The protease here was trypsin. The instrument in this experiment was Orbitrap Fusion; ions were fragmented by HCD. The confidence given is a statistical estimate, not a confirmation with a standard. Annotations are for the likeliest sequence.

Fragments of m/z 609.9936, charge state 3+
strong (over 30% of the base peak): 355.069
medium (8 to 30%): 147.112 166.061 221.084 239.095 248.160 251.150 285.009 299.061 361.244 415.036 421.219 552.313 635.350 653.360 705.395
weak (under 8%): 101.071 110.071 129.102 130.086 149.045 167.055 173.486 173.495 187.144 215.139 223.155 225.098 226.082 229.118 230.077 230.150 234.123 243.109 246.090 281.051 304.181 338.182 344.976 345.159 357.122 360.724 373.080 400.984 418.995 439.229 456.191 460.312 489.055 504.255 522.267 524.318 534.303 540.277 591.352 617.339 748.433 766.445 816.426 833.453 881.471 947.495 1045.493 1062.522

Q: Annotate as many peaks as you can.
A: immonium Q 101.071, immonium H 110.071, y_1-H2O 129.102, y_1-NH3 130.086, y_1 147.112, a_2 223.155, y_2-H2O 230.150, y_2 248.160, b_2 251.150, b_3 338.182, internal-NMV 345.159, y_3 361.244, b_4-H2O 421.219, b_4 439.229, y_4 460.312, a_5 524.318, b_5-H2O 534.303, b_5 552.313, y_5 591.352, b_6-H2O 635.350, b_6 653.360, y_6 705.395, b_7-H2O 748.433, b_7 766.445, y_7-NH3 816.426, y_7 833.453, b_8 881.471, y_8 947.495, y_9-NH3 1045.493, y_9 1062.522

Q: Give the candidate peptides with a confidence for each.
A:
1. IHSTLTLDNQNMVITK (99%)

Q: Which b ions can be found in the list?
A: b2, b3, b4, b5, b6, b7 and b8.

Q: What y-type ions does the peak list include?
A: y1, y2, y3, y4, y5, y6, y7, y8 and y9.